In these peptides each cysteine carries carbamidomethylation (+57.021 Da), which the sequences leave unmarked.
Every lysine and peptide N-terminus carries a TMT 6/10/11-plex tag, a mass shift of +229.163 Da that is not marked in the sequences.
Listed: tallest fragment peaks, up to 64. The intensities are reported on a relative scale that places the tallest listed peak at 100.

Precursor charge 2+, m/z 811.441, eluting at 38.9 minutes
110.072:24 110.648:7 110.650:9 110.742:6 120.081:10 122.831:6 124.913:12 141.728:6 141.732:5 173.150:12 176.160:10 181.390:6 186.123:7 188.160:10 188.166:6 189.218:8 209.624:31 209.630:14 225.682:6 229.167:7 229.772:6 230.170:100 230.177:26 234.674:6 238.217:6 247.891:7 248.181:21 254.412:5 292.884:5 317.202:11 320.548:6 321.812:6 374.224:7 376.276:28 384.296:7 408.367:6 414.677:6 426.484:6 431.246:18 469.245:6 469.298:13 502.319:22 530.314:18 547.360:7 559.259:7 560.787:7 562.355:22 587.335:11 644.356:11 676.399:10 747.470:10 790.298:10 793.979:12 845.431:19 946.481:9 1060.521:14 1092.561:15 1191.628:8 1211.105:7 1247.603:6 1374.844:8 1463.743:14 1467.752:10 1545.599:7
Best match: SGGVGGSNTNWK
Confidence: firm
Mods: only the fixed ones; Elemental formula: C64[13C]8H114N18[15N]2O22; Intensity explained: 42%; Backbone bonds with an ion: 10 of 11; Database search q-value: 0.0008; Observed mass: 1620.867 Da
What each peak is: cleaved tag 230.170, b1 317.202, b2 374.224, y1 376.276, b3 431.246, a4 502.319, b4 530.314, y2 562.355, b5 587.335, b6 644.356, y3 676.399, b8 845.431, b9 946.481, b10 1060.521, y8 1092.561, y9 1191.628

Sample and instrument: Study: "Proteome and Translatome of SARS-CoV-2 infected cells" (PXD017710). The origin of the sample is Homo sapiens. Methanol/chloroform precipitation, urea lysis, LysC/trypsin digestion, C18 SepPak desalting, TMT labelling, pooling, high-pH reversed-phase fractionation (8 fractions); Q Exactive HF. Conditions of this sample: run type: fraction series; material: cells; fraction: 8. The peptides come from proteins digested with trypsin. Fragmentation: HCD; instrument: Q Exactive HF.